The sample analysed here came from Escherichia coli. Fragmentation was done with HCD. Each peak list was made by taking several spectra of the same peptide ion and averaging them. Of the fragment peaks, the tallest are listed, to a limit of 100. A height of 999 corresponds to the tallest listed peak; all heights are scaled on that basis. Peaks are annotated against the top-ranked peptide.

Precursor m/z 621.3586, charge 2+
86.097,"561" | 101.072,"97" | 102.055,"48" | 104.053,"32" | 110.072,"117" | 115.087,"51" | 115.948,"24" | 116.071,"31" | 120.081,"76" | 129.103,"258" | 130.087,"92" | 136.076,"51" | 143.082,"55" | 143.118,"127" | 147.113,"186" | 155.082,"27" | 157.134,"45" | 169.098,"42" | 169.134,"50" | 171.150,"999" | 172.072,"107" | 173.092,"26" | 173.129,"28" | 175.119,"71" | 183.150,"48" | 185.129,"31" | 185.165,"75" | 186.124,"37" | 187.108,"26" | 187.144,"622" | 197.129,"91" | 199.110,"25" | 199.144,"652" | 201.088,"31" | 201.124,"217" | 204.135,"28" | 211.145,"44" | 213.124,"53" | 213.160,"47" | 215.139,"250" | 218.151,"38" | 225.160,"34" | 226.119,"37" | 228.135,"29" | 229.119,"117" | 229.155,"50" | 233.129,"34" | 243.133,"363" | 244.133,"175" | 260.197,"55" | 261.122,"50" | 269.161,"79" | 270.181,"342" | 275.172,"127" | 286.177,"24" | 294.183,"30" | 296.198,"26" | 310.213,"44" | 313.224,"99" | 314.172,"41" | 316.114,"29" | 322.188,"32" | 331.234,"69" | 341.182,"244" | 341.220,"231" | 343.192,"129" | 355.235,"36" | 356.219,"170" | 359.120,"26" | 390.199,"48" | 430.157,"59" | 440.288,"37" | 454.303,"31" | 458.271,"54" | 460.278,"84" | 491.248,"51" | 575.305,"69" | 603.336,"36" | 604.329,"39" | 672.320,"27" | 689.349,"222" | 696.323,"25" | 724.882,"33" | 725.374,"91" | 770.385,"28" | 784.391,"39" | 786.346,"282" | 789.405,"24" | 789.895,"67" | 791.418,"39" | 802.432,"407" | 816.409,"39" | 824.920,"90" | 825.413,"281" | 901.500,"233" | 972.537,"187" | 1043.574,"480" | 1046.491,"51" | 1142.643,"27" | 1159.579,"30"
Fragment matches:
86.097: immonium L/I
102.055: immonium E
115.087: AA-CO internal
129.103: y1-H2O
130.087: y1-NH3
143.082: AA internal
147.113: y1
157.134: AL-CO internal
171.150: a2
173.092: EA-CO internal
185.129: AL internal
185.165: VL-CO internal
199.144: b2
201.088: EA internal
213.160: VL internal
228.135: LN internal
260.197: y2
270.181: b3
313.224: y3-H2O
314.172: EAL internal
316.114: DEA internal
331.234: y3
341.220: b4
355.235: AAVL internal
359.120: NDE internal
430.157: NDEA internal
440.288: b5
460.278: y4
575.305: y5
672.320: y6-NH3
689.349: y6
802.432: y7
901.500: y8
972.537: y9
1043.574: y10
1142.643: y11
Call: VVAAVLNDEALK
Reliability: high
Modifications: none | Formula: C55H96N14O18 | Share of listed intensity explained: 52% | Cleavages seen: 11 of 11 | Species: Escherichia coli